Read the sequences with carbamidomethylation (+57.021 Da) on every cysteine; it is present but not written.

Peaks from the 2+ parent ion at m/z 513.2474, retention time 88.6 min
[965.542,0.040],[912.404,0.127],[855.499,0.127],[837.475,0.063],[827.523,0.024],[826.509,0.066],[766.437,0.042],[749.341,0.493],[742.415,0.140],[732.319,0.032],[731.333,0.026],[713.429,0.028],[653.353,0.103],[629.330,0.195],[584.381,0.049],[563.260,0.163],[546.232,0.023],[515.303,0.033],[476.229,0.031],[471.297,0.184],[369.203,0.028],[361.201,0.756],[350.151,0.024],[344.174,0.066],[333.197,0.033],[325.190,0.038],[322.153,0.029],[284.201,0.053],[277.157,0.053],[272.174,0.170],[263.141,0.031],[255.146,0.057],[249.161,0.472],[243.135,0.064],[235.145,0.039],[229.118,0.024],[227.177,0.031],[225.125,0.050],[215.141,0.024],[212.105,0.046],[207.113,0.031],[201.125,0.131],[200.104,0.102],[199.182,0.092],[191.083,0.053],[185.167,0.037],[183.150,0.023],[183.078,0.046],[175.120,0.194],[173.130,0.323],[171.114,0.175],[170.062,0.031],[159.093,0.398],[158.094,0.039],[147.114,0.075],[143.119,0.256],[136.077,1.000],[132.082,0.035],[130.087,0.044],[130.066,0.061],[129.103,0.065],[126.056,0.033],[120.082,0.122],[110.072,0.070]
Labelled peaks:
| m/z | ion |
|---|---|
| 175.120 | y1 +R |
| 361.201 | y2 +W |
| 476.229 | y3 +D |
| 563.260 | y4 +S |
| 749.341 | y5 +W |
| 912.404 | y6 +Y |
| 277.157 | b2 +LY |
| 158.094 | y1-NH3 |
| 344.174 | y2-NH3 |
| 546.232 | y4-NH3 |
| 731.333 | y5-H2O |
| 732.319 | y5-NH3 |
| 249.161 | a2 |
| 350.151 | internal YW |
| 136.077 | Imm-Y |
| 159.093 | Imm-W |
Best match: LYWSDWR
Estimated probability: 0.99
Alternatives: nothing close
Calculated mass: 1024.4767 Da
Explained intensity: 52%
Backbone bonds with an ion: 6 of 6
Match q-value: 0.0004
Precursor neutral mass: 1024.480 Da
Another precursor seems to contribute: AQVYIQAIGNLGHR, charge 3, m/z 513.95; its peaks: b2 200.104, y3 369.203, y6 653.353, y7 766.437, y8 837.475

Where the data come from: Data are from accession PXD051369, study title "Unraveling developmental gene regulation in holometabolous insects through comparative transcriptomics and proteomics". In terms of species, the sample is from Bombyx mori. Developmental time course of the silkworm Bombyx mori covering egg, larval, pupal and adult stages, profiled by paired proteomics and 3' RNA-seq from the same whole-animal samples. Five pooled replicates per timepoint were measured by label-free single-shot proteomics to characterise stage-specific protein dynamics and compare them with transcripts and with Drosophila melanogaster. Recorded for this sample: material: whole animal; time: egg, freshly laid (white); stage: egg. Proteins were proteolysed with trypsin. MS2 spectra: HCD, acquired on Orbitrap Exploris 480.